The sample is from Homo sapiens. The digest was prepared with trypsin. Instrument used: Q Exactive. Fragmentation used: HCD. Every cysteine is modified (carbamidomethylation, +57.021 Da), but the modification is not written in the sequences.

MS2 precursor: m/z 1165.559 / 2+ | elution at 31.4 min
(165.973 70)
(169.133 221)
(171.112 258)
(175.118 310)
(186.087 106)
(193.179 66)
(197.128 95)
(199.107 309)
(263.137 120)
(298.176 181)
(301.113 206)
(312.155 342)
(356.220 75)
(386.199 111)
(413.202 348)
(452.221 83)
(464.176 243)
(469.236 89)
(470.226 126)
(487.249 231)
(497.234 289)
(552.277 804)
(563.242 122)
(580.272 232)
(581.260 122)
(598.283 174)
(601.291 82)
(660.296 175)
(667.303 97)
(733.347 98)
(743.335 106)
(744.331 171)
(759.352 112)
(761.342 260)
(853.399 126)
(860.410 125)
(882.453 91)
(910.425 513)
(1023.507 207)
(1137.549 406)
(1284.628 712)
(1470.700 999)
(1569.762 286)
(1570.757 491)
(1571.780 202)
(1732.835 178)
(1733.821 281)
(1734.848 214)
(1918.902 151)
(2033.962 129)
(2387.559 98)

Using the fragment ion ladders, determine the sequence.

The precursor sits at m/z 1165.559 with charge 2+, so the neutral mass is 2329.103 Da.

Beginning at water plus a proton (19.018), read the y ions from the C-terminus:
y1 175.118: +156.100 = R
y(n) 552.277: +377.159 = a gap, left open
y(n) 667.303: +115.026 = D
y(n) 853.399: +186.096 = possibly W, or S + V (order not shown)
y(n) 910.425: +57.026 = G
y(n) 1023.507: +113.082 = L/I
y(n) 1137.549: +114.042 = N
y(n) 1284.628: +147.079 = F
y(n) 1470.700: +186.072 = W
y(n) 1569.762: +99.062 = V
y(n) 1732.835: +163.073 = Y
Between the last y ion and the whole peptide (MH+): 597.28 = a gap, left open

b ladder (N-terminus first), start = proton (1.007):
b2 199.107: +198.100 = possibly P + T (order not shown)
b3 298.176: +99.069 = V
b4 413.202: +115.026 = D
b5 470.226: +57.024 = G
b6 598.283: +128.057 = Q
b7 761.342: +163.059 = Y
b8 860.410: +99.068 = V

Together the steps give <gap 198.100>VDGQYVWFNLG<gap 186.096>D<gap 377.159>R, with each open stretch written as its mass. L is written for L/I.

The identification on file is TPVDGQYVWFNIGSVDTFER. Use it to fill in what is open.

The gap of 198.100 is TP, calculated 198.100.
The gap of 186.096 is SV, calculated 186.100.
The gap of 377.159 is TFE, calculated 377.159.
Calculated mass 2329.102 Da; observed 2329.103 Da.

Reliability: very high
What each peak is: 1470.700 = y12, 552.277 = y4, 1284.628 = y11, 910.425 = y8, 1570.757 = y13 isotope, 1137.549 = y10, 413.202 = b4, 312.155 = int(PVD), 175.118 = y1, 199.107 = b2, 497.234 = int(PVDGQ), 1569.762 = y13, 761.342 = b7, 171.112 = a2, 464.176 = int(DGQY), 580.272 = b6-H2O, 169.133 = int(PV-CO), 1023.507 = y9, 301.113 = int(DGQ), 298.176 = b3, 1732.835 = y14, 660.296 = int(PVDGQY), 598.283 = b6, 470.226 = b5, 853.399 = y7, 860.410 = b8, 581.260 = b6-NH3, 263.137 = int(YV), 743.335 = b7-H2O, 186.087 = int(GQ), 733.347 = a7, 667.303 = y5, 197.128 = int(PV)